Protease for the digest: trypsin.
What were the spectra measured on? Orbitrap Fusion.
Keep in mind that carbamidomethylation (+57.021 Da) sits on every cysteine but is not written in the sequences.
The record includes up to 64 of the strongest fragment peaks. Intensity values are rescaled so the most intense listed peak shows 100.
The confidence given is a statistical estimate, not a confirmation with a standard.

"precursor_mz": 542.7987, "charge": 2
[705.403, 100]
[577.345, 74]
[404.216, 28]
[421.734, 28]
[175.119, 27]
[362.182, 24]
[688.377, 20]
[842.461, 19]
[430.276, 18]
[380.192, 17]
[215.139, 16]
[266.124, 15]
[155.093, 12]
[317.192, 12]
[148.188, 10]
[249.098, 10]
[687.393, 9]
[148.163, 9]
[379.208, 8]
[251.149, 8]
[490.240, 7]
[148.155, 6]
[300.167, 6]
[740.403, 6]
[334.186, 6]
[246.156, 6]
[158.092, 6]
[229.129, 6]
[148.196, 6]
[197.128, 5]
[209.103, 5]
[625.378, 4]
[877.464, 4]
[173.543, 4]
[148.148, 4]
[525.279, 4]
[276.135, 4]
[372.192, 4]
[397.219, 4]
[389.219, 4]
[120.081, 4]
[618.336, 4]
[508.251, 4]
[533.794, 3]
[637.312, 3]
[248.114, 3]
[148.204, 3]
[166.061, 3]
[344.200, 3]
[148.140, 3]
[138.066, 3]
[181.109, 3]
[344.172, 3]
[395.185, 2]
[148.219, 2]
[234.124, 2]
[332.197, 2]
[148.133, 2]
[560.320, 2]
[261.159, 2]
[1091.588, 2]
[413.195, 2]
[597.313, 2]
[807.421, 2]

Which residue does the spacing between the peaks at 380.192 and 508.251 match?
They sit 128.059 apart, and that matches glutamine (Q) (residue mass 128.059).

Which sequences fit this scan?
ELHQFLAAR
Conf.: 99%
Competing matches: none in contention

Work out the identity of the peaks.
120.081: imm F, 158.092: y1-NH3, 175.119: y1, 215.139: a2, 229.129: y2-NH3, 246.156: y2, 251.149: int LH, 261.159: int FL, 266.124: int HQ, 276.135: int QF, 300.167: y3-NH3, 317.192: y3, 332.197: int FLA, 362.182: b3-H2O, 379.208: int LHQ, 380.192: b3, 389.219: int QFL, 413.195: int HQF, 421.734: y7^2, 430.276: y4, 490.240: b4-H2O, 508.251: b4, 533.794: prec-H2O^2, 560.320: y5-NH3, 577.345: y5, 637.312: b5-H2O, 688.377: y6-NH3, 705.403: y6, 842.461: y7

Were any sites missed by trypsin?
None present.

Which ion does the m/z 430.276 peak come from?
The signal at m/z 430.276 corresponds to y4, namely the last 4 residues (LAAR), charge 1+.

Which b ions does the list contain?
b3 and b4.